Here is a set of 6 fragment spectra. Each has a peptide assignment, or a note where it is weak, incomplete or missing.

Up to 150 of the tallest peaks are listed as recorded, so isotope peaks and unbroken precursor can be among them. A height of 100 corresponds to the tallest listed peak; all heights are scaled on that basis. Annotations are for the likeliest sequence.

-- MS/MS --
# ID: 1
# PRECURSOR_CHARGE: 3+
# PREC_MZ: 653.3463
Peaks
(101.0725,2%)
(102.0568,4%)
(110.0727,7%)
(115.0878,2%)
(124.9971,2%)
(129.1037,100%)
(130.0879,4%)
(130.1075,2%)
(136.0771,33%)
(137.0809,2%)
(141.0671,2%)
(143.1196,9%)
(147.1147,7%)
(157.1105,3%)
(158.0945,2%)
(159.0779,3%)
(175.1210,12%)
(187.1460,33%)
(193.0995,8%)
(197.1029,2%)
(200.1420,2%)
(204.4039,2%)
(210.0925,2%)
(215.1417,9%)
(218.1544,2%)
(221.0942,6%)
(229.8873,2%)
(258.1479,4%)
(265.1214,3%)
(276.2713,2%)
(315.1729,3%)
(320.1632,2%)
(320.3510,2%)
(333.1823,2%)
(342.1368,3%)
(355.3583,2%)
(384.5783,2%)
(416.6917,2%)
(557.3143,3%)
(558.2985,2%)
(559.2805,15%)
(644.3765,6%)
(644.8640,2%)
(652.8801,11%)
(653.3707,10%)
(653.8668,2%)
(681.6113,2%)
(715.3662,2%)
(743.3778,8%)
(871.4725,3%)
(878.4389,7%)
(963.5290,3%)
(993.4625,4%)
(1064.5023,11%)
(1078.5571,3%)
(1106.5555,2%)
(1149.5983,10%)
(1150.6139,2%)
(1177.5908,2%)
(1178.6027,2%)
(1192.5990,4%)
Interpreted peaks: none
Peptide candidates: no reliable match

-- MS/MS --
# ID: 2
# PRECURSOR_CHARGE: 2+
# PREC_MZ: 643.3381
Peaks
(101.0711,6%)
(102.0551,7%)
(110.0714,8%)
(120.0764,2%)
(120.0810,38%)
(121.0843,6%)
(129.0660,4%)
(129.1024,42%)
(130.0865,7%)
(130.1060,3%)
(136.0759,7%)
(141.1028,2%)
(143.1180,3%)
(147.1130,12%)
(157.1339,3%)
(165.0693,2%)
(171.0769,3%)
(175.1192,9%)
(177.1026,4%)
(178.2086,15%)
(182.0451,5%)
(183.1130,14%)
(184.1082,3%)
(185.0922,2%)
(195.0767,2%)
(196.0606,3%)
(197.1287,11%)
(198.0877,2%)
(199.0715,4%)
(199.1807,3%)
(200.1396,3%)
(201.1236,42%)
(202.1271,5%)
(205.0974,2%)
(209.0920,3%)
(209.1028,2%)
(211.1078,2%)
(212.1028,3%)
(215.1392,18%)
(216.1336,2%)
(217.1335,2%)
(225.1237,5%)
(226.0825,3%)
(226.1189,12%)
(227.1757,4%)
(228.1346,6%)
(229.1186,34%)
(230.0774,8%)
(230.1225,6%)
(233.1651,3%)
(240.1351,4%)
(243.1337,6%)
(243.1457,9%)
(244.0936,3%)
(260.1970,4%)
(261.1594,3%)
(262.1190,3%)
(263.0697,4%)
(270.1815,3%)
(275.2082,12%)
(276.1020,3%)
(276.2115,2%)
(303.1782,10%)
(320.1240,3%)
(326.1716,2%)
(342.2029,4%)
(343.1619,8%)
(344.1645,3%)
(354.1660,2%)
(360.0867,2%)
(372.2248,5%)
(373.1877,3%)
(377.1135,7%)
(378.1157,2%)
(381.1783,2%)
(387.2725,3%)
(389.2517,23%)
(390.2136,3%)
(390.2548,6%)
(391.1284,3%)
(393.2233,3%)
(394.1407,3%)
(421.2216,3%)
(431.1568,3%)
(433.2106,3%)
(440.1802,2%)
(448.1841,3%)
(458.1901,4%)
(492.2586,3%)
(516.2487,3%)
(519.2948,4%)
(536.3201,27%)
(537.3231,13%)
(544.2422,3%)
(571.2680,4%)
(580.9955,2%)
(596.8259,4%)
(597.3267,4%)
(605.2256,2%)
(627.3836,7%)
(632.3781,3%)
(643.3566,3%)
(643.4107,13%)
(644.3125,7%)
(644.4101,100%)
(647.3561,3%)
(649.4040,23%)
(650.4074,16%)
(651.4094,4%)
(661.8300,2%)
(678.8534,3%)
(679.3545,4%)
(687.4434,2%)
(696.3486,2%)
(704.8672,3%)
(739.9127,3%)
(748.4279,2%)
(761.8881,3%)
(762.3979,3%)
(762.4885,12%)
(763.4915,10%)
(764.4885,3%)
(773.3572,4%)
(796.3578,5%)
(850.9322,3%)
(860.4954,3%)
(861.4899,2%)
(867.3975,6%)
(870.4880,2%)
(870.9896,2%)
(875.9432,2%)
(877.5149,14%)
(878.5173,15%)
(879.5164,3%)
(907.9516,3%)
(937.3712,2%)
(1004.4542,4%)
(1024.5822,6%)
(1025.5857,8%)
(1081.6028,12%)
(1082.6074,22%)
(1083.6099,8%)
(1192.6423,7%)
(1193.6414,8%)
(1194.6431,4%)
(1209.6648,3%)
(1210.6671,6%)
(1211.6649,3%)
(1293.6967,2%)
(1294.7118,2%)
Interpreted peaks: none
Peptide candidates: unassigned

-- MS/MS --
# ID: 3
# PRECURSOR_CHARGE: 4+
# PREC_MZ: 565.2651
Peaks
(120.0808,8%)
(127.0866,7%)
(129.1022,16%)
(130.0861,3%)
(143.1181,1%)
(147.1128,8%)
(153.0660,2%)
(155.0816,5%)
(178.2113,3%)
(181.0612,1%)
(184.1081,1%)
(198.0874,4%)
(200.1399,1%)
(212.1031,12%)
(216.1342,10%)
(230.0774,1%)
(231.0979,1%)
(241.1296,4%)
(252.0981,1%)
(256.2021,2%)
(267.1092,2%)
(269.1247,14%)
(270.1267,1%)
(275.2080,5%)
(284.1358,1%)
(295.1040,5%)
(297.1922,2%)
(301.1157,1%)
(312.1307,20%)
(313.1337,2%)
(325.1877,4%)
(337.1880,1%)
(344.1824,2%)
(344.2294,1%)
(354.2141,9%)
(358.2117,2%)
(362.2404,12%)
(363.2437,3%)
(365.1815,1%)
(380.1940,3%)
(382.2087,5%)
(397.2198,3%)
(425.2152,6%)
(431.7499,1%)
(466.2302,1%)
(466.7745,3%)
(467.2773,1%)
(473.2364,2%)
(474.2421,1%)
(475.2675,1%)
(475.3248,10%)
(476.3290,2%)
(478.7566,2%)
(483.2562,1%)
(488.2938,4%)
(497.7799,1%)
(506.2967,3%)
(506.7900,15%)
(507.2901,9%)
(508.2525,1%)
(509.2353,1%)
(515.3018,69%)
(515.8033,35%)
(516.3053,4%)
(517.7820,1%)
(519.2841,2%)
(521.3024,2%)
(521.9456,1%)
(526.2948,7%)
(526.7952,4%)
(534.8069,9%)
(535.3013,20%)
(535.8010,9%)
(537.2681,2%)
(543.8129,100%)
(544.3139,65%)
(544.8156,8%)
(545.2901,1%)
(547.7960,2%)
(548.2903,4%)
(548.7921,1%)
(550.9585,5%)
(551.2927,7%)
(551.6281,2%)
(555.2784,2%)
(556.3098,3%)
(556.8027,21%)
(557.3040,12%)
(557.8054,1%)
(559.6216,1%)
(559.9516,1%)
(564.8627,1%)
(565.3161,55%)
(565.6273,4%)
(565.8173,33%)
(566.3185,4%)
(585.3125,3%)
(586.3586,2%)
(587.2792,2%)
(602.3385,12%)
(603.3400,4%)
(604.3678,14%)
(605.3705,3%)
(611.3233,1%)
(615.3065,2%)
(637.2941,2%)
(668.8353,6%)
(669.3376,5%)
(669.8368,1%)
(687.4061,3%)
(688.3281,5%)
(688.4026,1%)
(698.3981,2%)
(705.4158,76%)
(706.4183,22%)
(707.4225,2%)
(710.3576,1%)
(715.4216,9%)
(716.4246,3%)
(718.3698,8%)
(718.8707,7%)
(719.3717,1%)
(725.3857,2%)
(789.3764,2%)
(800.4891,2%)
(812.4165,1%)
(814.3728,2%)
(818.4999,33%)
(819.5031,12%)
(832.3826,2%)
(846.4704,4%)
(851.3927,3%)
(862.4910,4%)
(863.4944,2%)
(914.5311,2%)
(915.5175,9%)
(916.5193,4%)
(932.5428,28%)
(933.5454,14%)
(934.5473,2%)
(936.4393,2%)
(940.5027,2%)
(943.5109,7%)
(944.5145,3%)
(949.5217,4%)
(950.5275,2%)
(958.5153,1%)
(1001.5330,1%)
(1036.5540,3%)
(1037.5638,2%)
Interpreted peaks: none
Peptide candidates: no peptide assigned

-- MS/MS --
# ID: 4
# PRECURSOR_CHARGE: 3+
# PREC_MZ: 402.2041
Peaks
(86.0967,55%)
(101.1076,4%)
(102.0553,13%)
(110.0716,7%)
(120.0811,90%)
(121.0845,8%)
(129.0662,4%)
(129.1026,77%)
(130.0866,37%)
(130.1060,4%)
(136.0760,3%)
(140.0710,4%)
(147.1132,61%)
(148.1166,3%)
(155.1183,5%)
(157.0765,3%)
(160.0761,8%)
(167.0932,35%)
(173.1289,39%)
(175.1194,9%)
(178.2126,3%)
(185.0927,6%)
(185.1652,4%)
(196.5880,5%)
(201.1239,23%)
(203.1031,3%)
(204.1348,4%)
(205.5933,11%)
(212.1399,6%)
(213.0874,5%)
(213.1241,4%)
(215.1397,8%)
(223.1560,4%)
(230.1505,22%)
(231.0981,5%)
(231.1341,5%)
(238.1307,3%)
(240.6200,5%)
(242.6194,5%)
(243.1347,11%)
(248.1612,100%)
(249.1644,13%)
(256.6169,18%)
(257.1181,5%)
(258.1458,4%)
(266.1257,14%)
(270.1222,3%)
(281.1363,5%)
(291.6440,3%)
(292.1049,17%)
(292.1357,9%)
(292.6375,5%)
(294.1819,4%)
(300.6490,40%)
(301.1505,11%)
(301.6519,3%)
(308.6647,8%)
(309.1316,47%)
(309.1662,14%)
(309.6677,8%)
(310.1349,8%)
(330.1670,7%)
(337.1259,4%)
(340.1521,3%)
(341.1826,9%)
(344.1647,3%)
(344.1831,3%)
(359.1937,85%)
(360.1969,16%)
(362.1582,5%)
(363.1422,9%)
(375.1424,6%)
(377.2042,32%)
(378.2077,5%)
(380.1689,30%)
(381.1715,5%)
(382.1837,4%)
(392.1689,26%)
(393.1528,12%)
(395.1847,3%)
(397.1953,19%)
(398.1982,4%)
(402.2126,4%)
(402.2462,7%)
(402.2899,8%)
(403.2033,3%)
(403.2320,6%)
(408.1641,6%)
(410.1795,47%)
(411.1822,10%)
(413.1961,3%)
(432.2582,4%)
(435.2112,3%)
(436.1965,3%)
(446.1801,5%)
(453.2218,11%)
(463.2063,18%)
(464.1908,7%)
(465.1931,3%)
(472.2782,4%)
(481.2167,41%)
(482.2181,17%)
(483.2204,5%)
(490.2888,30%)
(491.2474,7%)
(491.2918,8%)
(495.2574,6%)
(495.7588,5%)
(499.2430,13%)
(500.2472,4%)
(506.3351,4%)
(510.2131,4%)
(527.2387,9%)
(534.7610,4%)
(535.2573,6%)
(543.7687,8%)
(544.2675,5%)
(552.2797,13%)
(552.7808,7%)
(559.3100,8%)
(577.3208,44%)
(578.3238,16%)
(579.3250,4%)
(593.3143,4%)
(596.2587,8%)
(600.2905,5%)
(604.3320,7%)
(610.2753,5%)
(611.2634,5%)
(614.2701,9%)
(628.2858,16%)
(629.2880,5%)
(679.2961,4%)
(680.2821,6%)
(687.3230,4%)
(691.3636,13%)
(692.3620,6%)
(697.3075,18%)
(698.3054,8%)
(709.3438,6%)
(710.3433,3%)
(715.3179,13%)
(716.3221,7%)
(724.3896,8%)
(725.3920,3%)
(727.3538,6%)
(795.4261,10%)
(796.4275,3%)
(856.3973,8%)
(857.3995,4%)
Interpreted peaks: 86.0967 = L/I immonium, 101.1076 = K immonium, 102.0553 = E immonium, 129.1026 = y1-H2O, 130.0866 = y1-NH3, 130.1060 = y1-H2O iso1, 136.0760 = Y immonium, 147.1132 = y1, 148.1166 = y1 iso1, 230.1505 = y2-H2O, 231.1341 = y2-NH3, 248.1612 = y2, 249.1644 = y2 iso1, 309.1662 = b5-H3PO4 2+, 309.6677 = b5-H3PO4 2+ iso1, 344.1831 = internal-IET, 359.1937 = y3-H2O, 360.1969 = y3-H2O iso1, 377.2042 = y3, 378.2077 = y3 iso1, 472.2782 = y4-H2O, 490.2888 = y4, 491.2918 = y4 iso1
Peptide candidates:
* (+42.01)-YSLT(+79.97)KIETK | 55%
* (+42.01)-YS(+79.97)LTKIETK | 40%
Positional isomers that this scan does not fully resolve.

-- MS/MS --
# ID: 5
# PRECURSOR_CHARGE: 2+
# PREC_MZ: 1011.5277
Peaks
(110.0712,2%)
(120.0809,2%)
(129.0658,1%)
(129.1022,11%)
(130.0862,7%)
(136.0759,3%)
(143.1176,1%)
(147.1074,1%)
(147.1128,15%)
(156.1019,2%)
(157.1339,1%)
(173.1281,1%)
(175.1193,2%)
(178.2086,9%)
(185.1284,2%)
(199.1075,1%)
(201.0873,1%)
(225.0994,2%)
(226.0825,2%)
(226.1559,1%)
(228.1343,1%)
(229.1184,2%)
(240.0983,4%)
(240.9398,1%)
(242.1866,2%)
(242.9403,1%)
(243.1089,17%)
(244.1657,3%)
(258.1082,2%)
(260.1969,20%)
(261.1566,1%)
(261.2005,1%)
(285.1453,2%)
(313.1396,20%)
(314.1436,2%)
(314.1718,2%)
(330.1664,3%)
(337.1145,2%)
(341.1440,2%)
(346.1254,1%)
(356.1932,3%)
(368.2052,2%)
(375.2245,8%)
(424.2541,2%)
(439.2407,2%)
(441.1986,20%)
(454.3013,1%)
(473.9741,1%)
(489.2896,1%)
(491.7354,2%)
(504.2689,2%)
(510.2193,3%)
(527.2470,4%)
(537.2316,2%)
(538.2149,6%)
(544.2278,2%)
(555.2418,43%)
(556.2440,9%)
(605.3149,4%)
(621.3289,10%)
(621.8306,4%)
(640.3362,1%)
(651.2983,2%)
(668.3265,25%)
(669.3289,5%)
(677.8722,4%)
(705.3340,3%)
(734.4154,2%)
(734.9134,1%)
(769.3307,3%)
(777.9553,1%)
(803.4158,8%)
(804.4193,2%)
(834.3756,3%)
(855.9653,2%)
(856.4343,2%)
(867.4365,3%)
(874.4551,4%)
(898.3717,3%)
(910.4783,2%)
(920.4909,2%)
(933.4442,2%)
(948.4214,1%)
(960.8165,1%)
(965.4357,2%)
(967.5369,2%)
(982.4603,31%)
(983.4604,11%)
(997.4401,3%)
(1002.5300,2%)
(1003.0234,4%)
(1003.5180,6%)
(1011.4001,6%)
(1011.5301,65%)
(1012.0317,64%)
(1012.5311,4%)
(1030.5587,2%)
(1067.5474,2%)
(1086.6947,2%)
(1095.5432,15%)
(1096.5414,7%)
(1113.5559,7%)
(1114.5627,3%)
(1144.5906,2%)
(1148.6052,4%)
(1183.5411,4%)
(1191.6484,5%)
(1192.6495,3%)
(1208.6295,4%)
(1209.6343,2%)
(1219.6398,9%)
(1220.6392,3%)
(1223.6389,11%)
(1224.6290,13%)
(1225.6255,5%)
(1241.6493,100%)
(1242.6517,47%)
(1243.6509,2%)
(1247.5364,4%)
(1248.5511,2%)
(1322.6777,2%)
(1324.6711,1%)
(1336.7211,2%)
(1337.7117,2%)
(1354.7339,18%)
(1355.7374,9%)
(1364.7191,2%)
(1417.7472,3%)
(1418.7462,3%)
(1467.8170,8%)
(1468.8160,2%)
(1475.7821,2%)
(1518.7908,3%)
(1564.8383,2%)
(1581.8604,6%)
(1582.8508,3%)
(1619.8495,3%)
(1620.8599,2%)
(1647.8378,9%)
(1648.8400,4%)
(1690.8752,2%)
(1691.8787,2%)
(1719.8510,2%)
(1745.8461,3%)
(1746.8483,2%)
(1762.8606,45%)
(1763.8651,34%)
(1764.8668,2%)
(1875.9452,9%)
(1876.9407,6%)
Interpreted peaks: none
Peptide candidates: no peptide assigned

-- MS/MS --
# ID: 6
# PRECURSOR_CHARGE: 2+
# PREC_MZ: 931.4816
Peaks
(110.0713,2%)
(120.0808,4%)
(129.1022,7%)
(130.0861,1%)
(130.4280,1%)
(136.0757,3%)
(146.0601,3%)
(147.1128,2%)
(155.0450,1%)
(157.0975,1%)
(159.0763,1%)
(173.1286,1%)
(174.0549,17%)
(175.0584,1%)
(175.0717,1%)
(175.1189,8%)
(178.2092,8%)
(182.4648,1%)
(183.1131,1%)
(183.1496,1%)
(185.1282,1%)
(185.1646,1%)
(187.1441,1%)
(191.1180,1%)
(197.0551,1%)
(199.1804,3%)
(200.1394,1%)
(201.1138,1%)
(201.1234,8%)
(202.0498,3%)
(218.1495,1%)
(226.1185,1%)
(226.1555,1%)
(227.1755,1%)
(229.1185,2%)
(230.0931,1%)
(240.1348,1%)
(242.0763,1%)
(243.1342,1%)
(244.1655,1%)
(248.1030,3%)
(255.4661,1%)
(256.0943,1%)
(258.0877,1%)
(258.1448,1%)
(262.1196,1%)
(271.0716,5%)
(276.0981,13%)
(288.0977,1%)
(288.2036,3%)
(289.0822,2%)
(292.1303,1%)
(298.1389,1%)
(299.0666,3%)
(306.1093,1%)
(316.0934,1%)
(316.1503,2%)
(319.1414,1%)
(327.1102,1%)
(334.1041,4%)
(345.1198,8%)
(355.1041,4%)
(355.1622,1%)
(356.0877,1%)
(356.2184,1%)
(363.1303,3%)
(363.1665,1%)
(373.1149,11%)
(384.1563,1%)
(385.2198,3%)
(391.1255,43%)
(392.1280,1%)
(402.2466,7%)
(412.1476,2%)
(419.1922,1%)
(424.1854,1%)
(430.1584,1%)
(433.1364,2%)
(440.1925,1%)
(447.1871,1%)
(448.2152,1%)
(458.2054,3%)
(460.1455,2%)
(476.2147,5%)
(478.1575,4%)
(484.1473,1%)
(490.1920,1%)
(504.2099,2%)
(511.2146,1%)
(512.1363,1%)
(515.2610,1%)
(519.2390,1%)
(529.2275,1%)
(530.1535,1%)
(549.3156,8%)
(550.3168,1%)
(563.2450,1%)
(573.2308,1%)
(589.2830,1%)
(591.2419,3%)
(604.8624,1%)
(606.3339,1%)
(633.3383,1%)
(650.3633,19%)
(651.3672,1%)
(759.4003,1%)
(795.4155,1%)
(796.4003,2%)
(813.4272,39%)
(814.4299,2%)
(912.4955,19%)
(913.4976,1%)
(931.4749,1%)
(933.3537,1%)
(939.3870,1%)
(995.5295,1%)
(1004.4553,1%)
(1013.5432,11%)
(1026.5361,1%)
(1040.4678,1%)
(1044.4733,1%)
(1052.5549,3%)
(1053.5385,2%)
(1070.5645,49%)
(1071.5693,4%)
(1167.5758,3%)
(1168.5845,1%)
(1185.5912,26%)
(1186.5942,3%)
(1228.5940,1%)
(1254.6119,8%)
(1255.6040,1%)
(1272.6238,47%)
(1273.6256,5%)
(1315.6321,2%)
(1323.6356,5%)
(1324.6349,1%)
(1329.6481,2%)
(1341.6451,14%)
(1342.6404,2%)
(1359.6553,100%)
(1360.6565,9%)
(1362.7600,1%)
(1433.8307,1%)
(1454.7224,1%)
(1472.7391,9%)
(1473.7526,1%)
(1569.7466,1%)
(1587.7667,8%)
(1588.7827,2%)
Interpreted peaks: none
Peptide candidates: unassigned

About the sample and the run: The sample comes from Borreliella burgdorferi. Proteome resource for common Borrelia burgdorferi isolates, built from total proteome, secretome and membrane proteome datasets of laboratory and infective isolates grown under different conditions. These runs cover B31 in stationary phase, surface-biotinylated membrane proteome of B31-5A4, and a high pH fractionated total proteome of B31-5A4.